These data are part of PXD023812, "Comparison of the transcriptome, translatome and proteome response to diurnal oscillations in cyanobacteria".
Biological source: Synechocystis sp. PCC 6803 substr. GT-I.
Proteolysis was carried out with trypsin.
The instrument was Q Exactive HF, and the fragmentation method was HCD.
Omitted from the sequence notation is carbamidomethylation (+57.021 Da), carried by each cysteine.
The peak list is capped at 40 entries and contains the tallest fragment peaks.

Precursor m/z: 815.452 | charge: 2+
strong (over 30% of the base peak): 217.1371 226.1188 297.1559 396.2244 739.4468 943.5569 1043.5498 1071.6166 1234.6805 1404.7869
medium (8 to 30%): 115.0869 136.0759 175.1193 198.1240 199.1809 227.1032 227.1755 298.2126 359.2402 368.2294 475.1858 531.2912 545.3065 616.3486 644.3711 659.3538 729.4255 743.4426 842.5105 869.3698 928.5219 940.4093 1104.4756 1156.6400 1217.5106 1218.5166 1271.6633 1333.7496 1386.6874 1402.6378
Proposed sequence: PQAVYQTLLAADALR
Confidence in the match: confident, 99%
PTMs: none; Chemical formula: C73H120N20O22; Calculated monoisotopic mass: 1628.8886 Da; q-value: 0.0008; Taxon: Synechocystis sp.; Cleavage: one end was not made by the enzyme; Order taken from the database: P1-Q2, L9-A10, A13-L14
Explained peaks:
- imm Y, 136.0759
- y1, 175.1193
- a2, 198.1240
- LL-CO internal, 199.1809
- b2, 226.1188
- LL internal, 227.1755
- b3, 297.1559
- LLA internal, 298.2126
- y3, 359.2402
- a4, 368.2294
- b4, 396.2244
- y5, 545.3065
- y7, 729.4255
- y8, 842.5105
- y9, 943.5569
- y10, 1071.6166
- b11, 1156.6400
- y11, 1234.6805
- b12, 1271.6633
- y12, 1333.7496
- y13, 1404.7869